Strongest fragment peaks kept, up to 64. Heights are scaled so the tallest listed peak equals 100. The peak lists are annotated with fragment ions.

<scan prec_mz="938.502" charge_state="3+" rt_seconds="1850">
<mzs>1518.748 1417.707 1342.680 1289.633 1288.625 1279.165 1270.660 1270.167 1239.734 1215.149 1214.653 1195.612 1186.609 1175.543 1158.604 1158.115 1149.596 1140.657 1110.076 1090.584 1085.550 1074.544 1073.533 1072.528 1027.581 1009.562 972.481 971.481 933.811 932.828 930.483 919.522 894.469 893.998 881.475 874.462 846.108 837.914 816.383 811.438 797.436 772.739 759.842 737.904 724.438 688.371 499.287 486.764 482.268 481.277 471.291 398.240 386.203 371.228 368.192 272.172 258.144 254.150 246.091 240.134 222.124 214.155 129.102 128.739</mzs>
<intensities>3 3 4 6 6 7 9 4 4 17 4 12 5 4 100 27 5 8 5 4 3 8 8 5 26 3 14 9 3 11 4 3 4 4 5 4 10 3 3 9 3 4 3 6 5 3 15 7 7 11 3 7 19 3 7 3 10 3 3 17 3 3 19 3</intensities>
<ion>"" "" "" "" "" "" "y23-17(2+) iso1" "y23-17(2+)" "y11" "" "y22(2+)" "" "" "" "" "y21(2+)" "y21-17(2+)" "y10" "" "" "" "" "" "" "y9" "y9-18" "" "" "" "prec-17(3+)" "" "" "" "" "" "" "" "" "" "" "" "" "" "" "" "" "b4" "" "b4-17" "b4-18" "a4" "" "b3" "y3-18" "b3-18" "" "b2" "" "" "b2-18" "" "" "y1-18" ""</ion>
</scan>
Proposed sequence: EKQLPAMDDAFAEKVLPGKNLEELK
Reliability: 0.90
Competing matches: none found
Modified residues: none
Matched intensity: 39%
Taxon: Akkermansia muciniphila
Precursor neutral mass: 2812.484 Da

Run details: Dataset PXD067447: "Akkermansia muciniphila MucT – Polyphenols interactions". This one is from Akkermansia muciniphila ATCC BAA-835. Conditions of this sample: strain: MucT (ATCC BAA-835); material: cells; medium: basal medium; treatment: vehicle control; time: 21 h. For digestion, trypsin was used. Instrument: Orbitrap Exploris 480 (fragmentation by HCD).